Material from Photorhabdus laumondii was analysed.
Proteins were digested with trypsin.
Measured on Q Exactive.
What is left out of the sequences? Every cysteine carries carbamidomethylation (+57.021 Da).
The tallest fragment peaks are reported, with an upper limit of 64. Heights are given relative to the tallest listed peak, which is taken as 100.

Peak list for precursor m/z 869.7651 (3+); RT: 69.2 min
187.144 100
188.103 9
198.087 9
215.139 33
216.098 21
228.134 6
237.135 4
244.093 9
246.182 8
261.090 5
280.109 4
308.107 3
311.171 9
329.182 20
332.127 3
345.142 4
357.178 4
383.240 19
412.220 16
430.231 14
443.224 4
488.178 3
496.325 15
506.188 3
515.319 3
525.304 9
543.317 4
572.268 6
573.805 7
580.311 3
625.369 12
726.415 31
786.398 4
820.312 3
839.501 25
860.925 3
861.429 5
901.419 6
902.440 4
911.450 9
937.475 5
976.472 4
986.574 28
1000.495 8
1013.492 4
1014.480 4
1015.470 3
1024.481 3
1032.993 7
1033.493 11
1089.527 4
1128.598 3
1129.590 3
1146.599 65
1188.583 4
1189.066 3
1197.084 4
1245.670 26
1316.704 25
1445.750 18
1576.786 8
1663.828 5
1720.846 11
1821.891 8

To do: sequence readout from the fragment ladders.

Precursor (3+) at m/z 869.7651: neutral mass 2606.273 Da.

The y series is read from the C-terminus and starts from water plus a proton (19.018):
y2 246.182: +227.164 = a gap, perhaps K + V
y3 383.240: +137.058 = H
y4 496.325: +113.085 = L/I
y5 625.369: +129.044 = E
y6 726.415: +101.046 = T
y7 839.501: +113.086 = L/I
y8 986.574: +147.073 = F
y9 1146.599: +160.025 = C(+57.02)
y10 1245.670: +99.071 = V
y11 1316.704: +71.034 = A
y12 1445.750: +129.046 = E
y13 1576.786: +131.036 = M
y14 1663.828: +87.042 = S
y15 1720.846: +57.018 = G
y16 1821.891: +101.045 = T
From the last y ion up to MH+: 785.39 = a stretch of undetermined residues

Take a proton (1.007) as the start and read the b series from the N-terminus:
b2 215.139: +214.132 = a gap, perhaps L/I + T
b3 329.182: +114.043 = N
b4 430.231: +101.049 = T
b5 543.317: +113.086 = L/I
b7 786.398: +243.081 = a gap, perhaps D + Q, or E + N, or G + W

Putting the steps together: [214.132 Da]NTL[243.081 Da]TGSMEAVCFLTELH[227.164 Da]. This is not a full sequence. L is written for L/I.

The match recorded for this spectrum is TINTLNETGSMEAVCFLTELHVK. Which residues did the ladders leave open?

TI weighs 214.132, for the gap of 214.132.
NE weighs 243.086, for the gap of 243.081.
VK weighs 227.163, for the gap of 227.164.
Whole peptide: calculated 2606.272 Da, measured 2606.273.

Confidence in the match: very strong, 99%
Marked peaks: 246.18 [y2], 383.24 [y3], 496.33 [y4], 625.37 [y5], 726.42 [y6], 839.50 [y7], 986.57 [y8], 1146.60 [y9], 573.81 [y9²⁺], 1245.67 [y10], 1316.70 [y11], 1445.75 [y12], 1576.79 [y13], 1663.83 [y14], 1720.85 [y15], 860.93 [y15²⁺], 1821.89 [y16], 911.45 [y16²⁺], 1032.99 [y18²⁺], 1089.53 [y19²⁺], 1197.08 [y21²⁺], 215.14 [b2], 329.18 [b3], 430.23 [b4], 543.32 [b5], 786.40 [b7], 1128.60 [y9-H2O], 902.44 [y16-H2O²⁺], 1024.48 [y18-NH3²⁺], 311.17 [b3-H2O], 412.22 [b4-H2O], 525.30 [b5-H2O], 1013.49 [b10-H2O], 1014.48 [b10-NH3], 187.14 [a2], 515.32 [a5], 188.10 [NT-CO internal], 198.09 [NT-H2O internal], 216.10 [NT internal], 228.13 [IN internal], 237.14 [HV internal], 244.09 [NE internal], 261.09 [ME internal], 280.11 [CF-CO internal], 308.11 [CF internal], 332.13 [MEA internal], 345.14 [NET internal], 357.18 [LNE internal], 443.22 [NTLN internal], 861.43 [y15²⁺+i], 1015.47 [b10-NH3+i], 1033.49 [y18²⁺+i], 1129.59 [y9-H2O+i]